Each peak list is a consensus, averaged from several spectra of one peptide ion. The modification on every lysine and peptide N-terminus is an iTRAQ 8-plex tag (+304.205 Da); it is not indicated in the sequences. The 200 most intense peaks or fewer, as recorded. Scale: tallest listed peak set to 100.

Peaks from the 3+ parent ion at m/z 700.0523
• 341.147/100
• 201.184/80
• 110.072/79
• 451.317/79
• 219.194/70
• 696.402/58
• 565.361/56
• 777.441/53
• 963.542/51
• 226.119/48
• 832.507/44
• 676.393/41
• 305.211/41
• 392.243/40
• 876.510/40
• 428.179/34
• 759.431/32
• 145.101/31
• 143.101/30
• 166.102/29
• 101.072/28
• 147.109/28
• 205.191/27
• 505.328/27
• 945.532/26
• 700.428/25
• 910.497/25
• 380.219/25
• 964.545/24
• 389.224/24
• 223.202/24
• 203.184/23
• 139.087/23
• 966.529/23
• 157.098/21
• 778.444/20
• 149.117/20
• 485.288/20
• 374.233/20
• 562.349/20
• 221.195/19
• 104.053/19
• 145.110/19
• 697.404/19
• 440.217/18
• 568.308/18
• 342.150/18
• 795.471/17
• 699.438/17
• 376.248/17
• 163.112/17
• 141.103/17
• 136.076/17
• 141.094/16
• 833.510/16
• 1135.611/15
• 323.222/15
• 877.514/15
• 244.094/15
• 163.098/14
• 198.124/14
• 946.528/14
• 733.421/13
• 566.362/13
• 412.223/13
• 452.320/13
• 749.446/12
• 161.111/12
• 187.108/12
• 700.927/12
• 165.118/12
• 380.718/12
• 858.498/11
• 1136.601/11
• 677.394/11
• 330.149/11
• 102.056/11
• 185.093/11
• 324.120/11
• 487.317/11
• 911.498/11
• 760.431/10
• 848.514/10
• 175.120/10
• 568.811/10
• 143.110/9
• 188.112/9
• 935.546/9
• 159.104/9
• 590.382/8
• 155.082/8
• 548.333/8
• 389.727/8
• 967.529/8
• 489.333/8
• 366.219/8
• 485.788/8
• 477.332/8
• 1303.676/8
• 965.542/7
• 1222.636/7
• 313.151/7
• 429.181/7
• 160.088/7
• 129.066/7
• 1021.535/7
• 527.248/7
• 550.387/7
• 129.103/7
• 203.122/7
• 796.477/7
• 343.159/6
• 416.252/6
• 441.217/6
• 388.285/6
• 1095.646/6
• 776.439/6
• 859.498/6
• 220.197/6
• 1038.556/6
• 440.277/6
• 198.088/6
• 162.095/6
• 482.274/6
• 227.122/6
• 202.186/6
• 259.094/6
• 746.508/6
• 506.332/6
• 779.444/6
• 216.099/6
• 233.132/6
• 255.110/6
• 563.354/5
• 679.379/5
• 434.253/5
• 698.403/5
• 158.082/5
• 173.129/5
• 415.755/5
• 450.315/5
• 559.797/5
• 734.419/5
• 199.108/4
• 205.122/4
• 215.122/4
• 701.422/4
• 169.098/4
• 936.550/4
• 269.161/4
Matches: {"SIGNTVSPQDVMNK": "confident, 99%"}
Molecular formula: C75[13C]14H152N24[15N]2O29S
Calculated mass: 2097.1350 Da
Explained intensity: 48%
Bond coverage: 13 of 13
Protein: Isoleucine--tRNA ligase (ileS, P00956)
Location: 606-619
Taxon: Escherichia coli
Order not fixed by the main ion series: none
Ion assignments: 101.072 is immonium Q | 104.053 is immonium M | 305.211 is whole tag | 313.151 is SPQ internal | 341.147 is PQD internal | 342.150 is PQD internal isotope | 343.159 is QDV internal | 392.243 is b1+ | 412.223 is VSPQ internal | 428.179 is SPQD internal | 429.181 is SPQD internal isotope | 440.217 is PQDV internal | 441.217 is PQDV internal isotope | 451.317 is y1+ | 452.320 is y1+ isotope | 477.332 is a2+ | 487.317 is b2-H2O+ | 505.328 is b2+ | 506.332 is b2+ isotope | 548.333 is y2-NH3+ | 559.797 is y7-NH3++ | 562.349 is b3+ | 563.354 is b3+ isotope | 565.361 is y2+ | 566.362 is y2+ isotope | 568.308 is y7++ | 568.811 is y7++ isotope | 676.393 is b4+ | 677.394 is b4+ isotope | 679.379 is y3-NH3+ | 696.402 is y3+ | 697.404 is y3+ isotope | 698.403 is y3+ 2nd isotope | 749.446 is a5+ | 759.431 is b5-H2O+ | 760.431 is b5-H2O+ isotope | 777.441 is b5+ | 778.444 is b5+ isotope | 779.444 is b5+ 2nd isotope | 795.471 is y4+ | 796.477 is y4+ isotope | 848.514 is a6+ | 858.498 is b6-H2O+ | 859.498 is b6-H2O+ isotope | 876.510 is b6+ | 877.514 is b6+ isotope | 910.497 is y5+ | 911.498 is y5+ isotope | 935.546 is a7+ | 936.550 is a7+ isotope | 945.532 is b7-H2O+ | 946.528 is b7-H2O+ isotope | 963.542 is b7+ | 964.545 is b7+ isotope | 965.542 is b7+ 2nd isotope | 1021.535 is y6-NH3+ | 1038.556 is y6+ | 1135.611 is y7+ | 1136.601 is y7+ isotope | 1222.636 is y8+ | 1303.676 is b10+

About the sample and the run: The material is from Escherichia coli. Ion dissociation was performed by HCD.